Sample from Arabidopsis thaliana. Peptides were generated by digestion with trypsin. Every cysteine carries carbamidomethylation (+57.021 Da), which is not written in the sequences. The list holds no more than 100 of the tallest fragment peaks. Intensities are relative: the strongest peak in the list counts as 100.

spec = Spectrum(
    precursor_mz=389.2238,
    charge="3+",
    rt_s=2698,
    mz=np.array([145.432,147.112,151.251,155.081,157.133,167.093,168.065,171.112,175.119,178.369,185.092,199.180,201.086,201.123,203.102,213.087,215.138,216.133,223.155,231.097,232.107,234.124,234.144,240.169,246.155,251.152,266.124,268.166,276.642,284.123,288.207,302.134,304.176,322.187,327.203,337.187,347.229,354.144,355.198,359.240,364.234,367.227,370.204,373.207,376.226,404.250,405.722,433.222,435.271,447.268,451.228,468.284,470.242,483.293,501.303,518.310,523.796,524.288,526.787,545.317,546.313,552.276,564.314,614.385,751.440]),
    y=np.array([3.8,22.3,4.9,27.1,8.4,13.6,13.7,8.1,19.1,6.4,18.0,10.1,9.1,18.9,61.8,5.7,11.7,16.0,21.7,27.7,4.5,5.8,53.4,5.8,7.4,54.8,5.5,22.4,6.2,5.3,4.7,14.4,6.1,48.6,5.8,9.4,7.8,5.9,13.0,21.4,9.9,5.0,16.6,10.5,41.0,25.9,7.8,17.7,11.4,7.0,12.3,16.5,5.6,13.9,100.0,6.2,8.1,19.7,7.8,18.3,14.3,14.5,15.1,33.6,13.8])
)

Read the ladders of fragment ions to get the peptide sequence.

At charge 3+, a precursor m/z of 389.2238 gives a neutral mass of 1164.650 Da.

y ions, from the C-terminus, starting at water plus a proton (19.018):
y1 147.112: +128.094 = K
y2 234.144: +87.032 = S
y3 347.229: +113.085 = L/I
y4 404.250: +57.021 = G
y5 501.303: +97.053 = P
y6 614.385: +113.082 = L/I
y7 751.440: +137.055 = H
From the last y ion to the intact peptide (MH+): 414.22 = a gap, left open

b series, N-terminal residue first, counted from a proton (1.007):
b2 231.097: +230.090 = a gap that may be E + T, or M + V (this step gives no order)
b3 302.134: +71.037 = A
b5 552.276: +250.142 = a gap that may be H + L/I (this step gives no order)

From b 302.134, y 751.440 and the neutral mass: 113.09 = L/I

Putting the steps together: <gap 230.090>ALHLPGLSK. This is not a full sequence. Any L could be I.

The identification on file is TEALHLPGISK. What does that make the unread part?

230.090: TE, 230.090 by calculation
Calculated mass 1164.650 Da; observed 1164.650 Da.

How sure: 0.99
Peak labels: 147.112 y1 | 155.081 PG internal | 171.112 GI internal | 201.086 EA internal | 201.123 IS internal | 203.102 a2 | 213.087 b2-H2O | 216.133 y2-H2O | 231.097 b2 | 234.144 y2 | 251.152 y5^2+ | 268.166 LPG internal | 276.642 b5^2+ | 284.123 b3-H2O | 302.134 b3 | 322.187 ALH internal | 347.229 y3 | 355.198 PGIS internal | 364.234 LHL internal | 376.226 y7^2+ | 404.250 y4 | 435.271 ALHL internal | 451.228 EALH internal | 468.284 y9^2+ | 483.293 y5-H2O | 501.303 y5 | 523.796 y10-H2O^2+ | 524.288 y10-NH3^2+ | 552.276 b5 | 614.385 y6 | 751.440 y7